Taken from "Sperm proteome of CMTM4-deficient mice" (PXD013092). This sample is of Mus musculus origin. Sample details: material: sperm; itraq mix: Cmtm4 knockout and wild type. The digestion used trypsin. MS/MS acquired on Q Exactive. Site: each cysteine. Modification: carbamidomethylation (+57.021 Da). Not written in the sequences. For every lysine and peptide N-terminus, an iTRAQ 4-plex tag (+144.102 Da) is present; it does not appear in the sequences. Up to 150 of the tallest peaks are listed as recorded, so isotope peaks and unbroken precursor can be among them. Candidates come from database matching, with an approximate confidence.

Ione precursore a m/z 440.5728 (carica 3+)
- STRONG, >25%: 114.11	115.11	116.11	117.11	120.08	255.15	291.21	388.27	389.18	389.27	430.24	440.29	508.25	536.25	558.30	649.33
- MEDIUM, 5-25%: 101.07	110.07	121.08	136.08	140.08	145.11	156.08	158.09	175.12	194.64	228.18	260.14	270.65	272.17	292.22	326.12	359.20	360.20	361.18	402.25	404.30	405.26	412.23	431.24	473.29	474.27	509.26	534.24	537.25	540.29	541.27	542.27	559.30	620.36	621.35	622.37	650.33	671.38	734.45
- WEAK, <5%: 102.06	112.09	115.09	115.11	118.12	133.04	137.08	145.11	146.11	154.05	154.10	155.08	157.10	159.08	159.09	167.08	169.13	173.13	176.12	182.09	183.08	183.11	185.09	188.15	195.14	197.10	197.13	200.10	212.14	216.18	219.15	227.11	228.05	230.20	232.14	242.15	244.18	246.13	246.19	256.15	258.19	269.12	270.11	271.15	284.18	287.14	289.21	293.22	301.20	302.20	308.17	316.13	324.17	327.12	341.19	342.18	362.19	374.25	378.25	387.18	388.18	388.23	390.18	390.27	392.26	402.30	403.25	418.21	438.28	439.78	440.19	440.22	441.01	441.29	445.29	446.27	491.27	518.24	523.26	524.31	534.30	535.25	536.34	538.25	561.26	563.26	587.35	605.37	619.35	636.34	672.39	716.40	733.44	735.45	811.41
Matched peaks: y1 +R 175.12, y2 +P 272.17, y3 +S 359.20, y4 +A 430.24, y5 +Q 558.30, y6 +I 671.38, b1 +D 260.14, b2 +E 389.18, b3 +F 536.25, b4 +L 649.33, y1-NH3 158.09, y2-NH3 255.15, y3-H2O 341.19, y3-NH3 342.18, y4-H2O 412.23, y5-H2O 540.29, y5-NH3 541.27, y5-H2O++ 270.65, b3-H2O 518.24, a1 232.14, a2 361.18, a3 508.25, int. SP-CO 157.10, int. AS 159.08, int. SP-H2O 167.08, int. SP 185.09, int. QA 200.10, int. IQ 242.15, int. QAS-H2O 269.12, int. QAS 287.14, immonium Q 101.07, immonium E 102.06, immonium R-NH3 112.09, immonium F 120.08, whole tag 145.11, tag reporter 114.11, tag reporter 115.11, tag reporter 115.11, tag reporter 116.11, tag reporter 117.11, tag reporter M+1 118.12, immonium F M+1 121.08, whole tag M+1 146.11, y1 M+1 176.12, y2-NH3 M+1 256.15, y5-H2O++ M+1 271.15, a2 M+1 362.19, b2 M+1 390.18, y4 M+1 431.24, a3 M+1 509.26, b3 M+1 537.25, b3 M+2 538.25, y5-NH3 M+1 542.27, y5 M+1 559.30, b4 M+1 650.33, y6 M+1 672.39
Matches:
  DEFLIQASPR (prob. 99%)
Chemical formula: C56[13C]3H94N15[15N]O18; Theoretical neutral mass: 1318.7003 Da; Protein: Ras-related protein Rab-7a (Rab7a, P51150)